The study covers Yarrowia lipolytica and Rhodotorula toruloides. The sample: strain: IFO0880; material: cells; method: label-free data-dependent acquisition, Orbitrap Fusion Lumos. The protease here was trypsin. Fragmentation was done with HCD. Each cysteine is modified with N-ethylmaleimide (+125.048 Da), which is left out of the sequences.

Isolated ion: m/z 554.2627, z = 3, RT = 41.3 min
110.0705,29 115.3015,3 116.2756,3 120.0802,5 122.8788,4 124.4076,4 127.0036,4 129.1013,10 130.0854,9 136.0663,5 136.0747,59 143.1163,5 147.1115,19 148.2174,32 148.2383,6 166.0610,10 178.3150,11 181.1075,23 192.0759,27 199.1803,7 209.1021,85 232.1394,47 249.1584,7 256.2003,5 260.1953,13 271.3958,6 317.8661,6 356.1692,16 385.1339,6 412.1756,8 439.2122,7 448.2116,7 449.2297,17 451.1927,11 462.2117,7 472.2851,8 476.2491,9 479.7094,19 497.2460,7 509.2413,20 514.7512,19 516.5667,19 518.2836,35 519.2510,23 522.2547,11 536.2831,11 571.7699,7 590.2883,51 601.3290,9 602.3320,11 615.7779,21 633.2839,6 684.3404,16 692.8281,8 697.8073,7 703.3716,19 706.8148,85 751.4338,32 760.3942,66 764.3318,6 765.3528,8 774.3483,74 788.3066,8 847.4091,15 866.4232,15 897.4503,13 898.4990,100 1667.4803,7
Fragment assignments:
232.1394: y2 +GR
448.2116: y4 +TD
519.2510: y5 +A
590.2883: y6 +A
703.3716: y7 +I
760.3942: y8 +G
897.4503: y9 +H
449.2297: y9(2+)
514.7512: y10(2+) +M
615.7779: y12(2+) +SD
692.8281: y14(2+) +T(-h2o)A
462.2117: y14(3+)
774.3483: y15(2+) +Y
516.5667: y15(3+)
633.2839: b6
764.3318: b7 +M
451.1927: b8(2+) +H
479.7094: b9(2+) +G
571.7699: b11(2+) +IA
765.3528: y15-H2O(2+)
249.1584: a2
439.2122: int. MHGI
110.0705: immonium H
136.0747: immonium Y
Ranked matches:
1. LYT(-h2o)ASDMHGIAATDGR - probable
PTMs: dehydration on T3
Matched intensity: 43%
Bond coverage: 11 of 15
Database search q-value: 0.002